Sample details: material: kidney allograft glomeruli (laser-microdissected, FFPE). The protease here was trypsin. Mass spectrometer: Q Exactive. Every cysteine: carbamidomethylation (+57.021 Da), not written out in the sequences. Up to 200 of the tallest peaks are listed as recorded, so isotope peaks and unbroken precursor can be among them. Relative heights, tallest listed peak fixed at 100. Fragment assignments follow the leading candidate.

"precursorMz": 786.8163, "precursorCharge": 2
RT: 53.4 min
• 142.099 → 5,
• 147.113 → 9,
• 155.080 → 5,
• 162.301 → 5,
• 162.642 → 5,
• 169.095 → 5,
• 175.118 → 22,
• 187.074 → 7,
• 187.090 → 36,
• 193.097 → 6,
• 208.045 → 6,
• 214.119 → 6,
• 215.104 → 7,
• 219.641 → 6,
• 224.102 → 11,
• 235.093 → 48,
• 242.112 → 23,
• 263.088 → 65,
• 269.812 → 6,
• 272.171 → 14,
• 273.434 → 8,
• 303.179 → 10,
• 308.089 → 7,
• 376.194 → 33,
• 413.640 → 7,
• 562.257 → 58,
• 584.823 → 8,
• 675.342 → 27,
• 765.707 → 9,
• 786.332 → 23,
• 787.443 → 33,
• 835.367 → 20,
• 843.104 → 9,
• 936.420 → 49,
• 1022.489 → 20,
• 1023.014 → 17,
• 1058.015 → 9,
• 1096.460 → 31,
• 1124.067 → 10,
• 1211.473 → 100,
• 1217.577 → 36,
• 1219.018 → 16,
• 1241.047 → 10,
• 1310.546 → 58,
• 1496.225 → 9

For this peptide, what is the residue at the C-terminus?
That is arginine (R).

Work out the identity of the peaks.
- 175.118: y1 +R
- 376.194: y4 +GSG
- 562.257: y6 +GE
- 675.342: y7 +L
- 835.367: y8 +C
- 936.420: y9 +T
- 1096.460: y10 +C
- 1211.473: y11 +D
- 1310.546: y12 +V
- 263.088: b2 +MM
- 235.093: a2
- 215.104: int. VD

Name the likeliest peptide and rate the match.
MMVDCTCLGEGSGR (99%)

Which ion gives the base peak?
m/z 1211.473: y11, the last 11 residues (DCTCLGEGSGR), charge 1+.

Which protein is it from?
Fibronectin (FN1, P02751), residues 209 to 222.